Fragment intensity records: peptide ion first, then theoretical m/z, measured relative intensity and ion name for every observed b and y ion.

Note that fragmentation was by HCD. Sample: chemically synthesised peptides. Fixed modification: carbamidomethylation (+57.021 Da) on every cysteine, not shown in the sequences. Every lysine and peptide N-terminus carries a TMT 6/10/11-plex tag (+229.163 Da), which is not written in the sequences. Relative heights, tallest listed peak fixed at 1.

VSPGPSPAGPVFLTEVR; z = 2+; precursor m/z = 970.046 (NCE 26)
175.119	0.170 = y1
274.187	0.300 = y2
329.239	0.610 = b1
403.230	0.020 = y3
416.271	1.000 = b2
504.278	0.050 = y4
570.345	0.150 = b4
593.335	0.040 = y11++
617.362	0.030 = y5
685.377	0.030 = y13++
713.888	0.050 = y14++
754.430	0.150 = b6
762.414	0.480 = y15++
764.430	0.040 = y6
805.930	0.530 = y16++
922.520	0.090 = b8
960.551	0.080 = y8
979.541	0.050 = b9
1017.573	0.090 = y9
1088.610	0.010 = y10
1175.662	0.050 = b11
1185.663	0.150 = y11
1272.695	0.020 = y12
1369.747	0.080 = y13
1426.769	0.060 = y14
1523.822	0.420 = y15
1610.854	0.240 = y16
1665.905	0.070 = b15
1764.973	0.040 = b16

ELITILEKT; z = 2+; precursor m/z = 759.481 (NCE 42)
359.213	0.920 = b1
472.297	1.000 = b2
477.323	0.350 = y2
585.381	0.620 = b3
606.366	0.250 = y3
686.429	0.810 = b4
699.952	0.100 = b8++
719.450	0.360 = y4
799.513	0.390 = b5
832.534	0.230 = y5
912.597	0.280 = b6
933.582	0.330 = y6
1041.639	0.210 = b7
1046.666	0.130 = y7
1159.750	0.100 = y8

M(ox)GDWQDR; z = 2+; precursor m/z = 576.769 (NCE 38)
175.119	1.000 = y1
290.146	0.040 = y2
377.206	0.030 = b1
418.204	0.020 = y3
549.254	0.130 = b3
604.284	0.570 = y4
719.311	0.020 = y5
735.333	0.020 = b4
776.332	0.140 = y6
978.419	0.010 = b6

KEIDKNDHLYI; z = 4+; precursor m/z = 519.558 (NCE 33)
132.102	0.010 = y1
295.165	0.110 = y2
358.739	0.010 = b2++
472.632	0.020 = b6+++
472.794	0.020 = b4++
510.975	0.690 = b7+++
556.661	1.000 = b8+++
594.356	0.220 = b9+++
648.710	0.020 = b10+++
765.958	0.010 = b7++
834.488	0.010 = b8++

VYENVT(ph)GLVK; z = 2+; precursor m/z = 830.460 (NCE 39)
329.239	0.720 = b1
376.276	1.000 = y1
475.344	0.360 = y2
492.302	0.300 = b2
588.428	0.060 = y3
621.345	0.350 = b3
645.450	0.310 = y4
735.387	0.410 = b4
834.456	0.120 = b5

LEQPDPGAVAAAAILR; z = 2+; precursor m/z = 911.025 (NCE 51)
175.119	0.870 = y1
288.203	0.140 = y2
343.254	1.000 = b1
401.287	0.060 = y3
472.297	0.950 = b2
543.361	0.060 = y5
600.355	0.610 = b3
614.398	0.050 = y6
685.436	0.060 = y7
697.408	0.020 = b4
784.504	0.030 = y8
812.435	0.590 = b5
855.541	0.030 = y9
912.562	0.020 = y10
966.509	0.090 = b7
1009.615	0.330 = y11
1037.547	0.130 = b8

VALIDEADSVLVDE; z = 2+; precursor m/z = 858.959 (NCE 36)
148.060	0.150 = y1
263.087	0.380 = y2
329.239	0.130 = b1
362.156	0.030 = y3
400.276	0.220 = b2
475.240	0.040 = y4
513.360	0.620 = b3
626.444	1.000 = b4
741.471	0.800 = b5
870.513	0.700 = b6
941.551	0.190 = b7
1056.578	0.340 = b8
1143.609	0.300 = b9
1242.678	0.090 = b10
1355.762	0.040 = b11

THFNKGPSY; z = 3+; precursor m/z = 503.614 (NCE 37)
182.081	0.100 = y1
234.642	0.160 = b2++
269.113	0.090 = y2
308.176	0.110 = b3++
331.218	0.250 = b1
365.198	0.260 = b4++
366.166	0.100 = y3
423.187	0.030 = y4
468.277	1.000 = b2
543.827	0.300 = b5++
615.345	0.090 = b3
664.380	0.020 = b8++
729.388	0.090 = b4
780.445	0.180 = y5
894.488	0.150 = y6
1041.557	0.040 = y7

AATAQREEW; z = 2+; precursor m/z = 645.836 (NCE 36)
205.097	0.450 = y1
301.207	0.640 = b1
372.244	0.450 = b2
414.748	0.450 = b6++
460.217	0.210 = y7++
473.292	0.820 = b3
479.269	0.360 = b7++
543.791	0.860 = b8++
544.329	1.000 = b4
672.388	0.640 = b5
818.379	0.320 = y6
919.427	0.410 = y7
990.464	0.780 = y8

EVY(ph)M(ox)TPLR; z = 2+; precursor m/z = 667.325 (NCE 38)
175.119	1.000 = y1
288.203	0.050 = y2
359.213	0.540 = b1
385.256	0.800 = y3
458.281	0.300 = b2
486.303	0.120 = y4
633.339	0.010 = y5
701.311	0.210 = b3
848.346	0.050 = b4
949.394	0.060 = b5
975.437	0.040 = y7
1159.531	0.040 = b7

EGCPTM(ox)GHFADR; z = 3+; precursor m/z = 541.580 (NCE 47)
175.119	0.790 = y1
181.095	0.090 = y3++
290.146	0.070 = y2
323.159	0.170 = y5++
351.670	0.040 = y6++
359.213	0.240 = b1
361.183	0.270 = y3
416.234	0.470 = b2
425.187	0.050 = y7++
508.251	0.590 = y4
558.244	0.010 = b8++
576.265	1.000 = b3
645.310	0.110 = y5
667.297	0.010 = b10++
673.318	0.020 = b4
702.332	0.230 = y6
774.365	0.080 = b5

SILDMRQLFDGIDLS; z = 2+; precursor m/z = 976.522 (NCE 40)
219.134	0.040 = y2
317.202	0.550 = b1
430.286	0.320 = b2
537.302	0.050 = b7++
543.370	0.250 = b3
593.844	0.050 = b8++
658.397	1.000 = b4
667.379	0.040 = b9++
724.892	0.410 = b10++
753.403	0.090 = b11++
789.438	0.130 = b5
809.945	0.060 = b12++
867.458	0.200 = b13++
924.000	0.020 = b14++
1294.646	0.170 = y11
1505.798	0.030 = b11

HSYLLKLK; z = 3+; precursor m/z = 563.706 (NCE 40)
184.118	0.040 = b1++
309.166	0.020 = b3++
367.229	0.660 = b1
376.276	1.000 = y1
423.812	0.130 = y3++
454.261	0.390 = b2
480.355	0.190 = y4++
489.360	0.680 = y2
536.897	0.210 = y5++
600.879	0.320 = b6++
617.324	0.420 = b3
618.428	0.250 = y6++
657.421	0.120 = b7++
661.944	0.860 = y7++
730.409	0.380 = b4
843.493	0.270 = b5
846.618	0.290 = y3
959.702	0.220 = y4
1072.786	0.150 = y5
1235.849	0.090 = y6
1322.881	0.180 = y7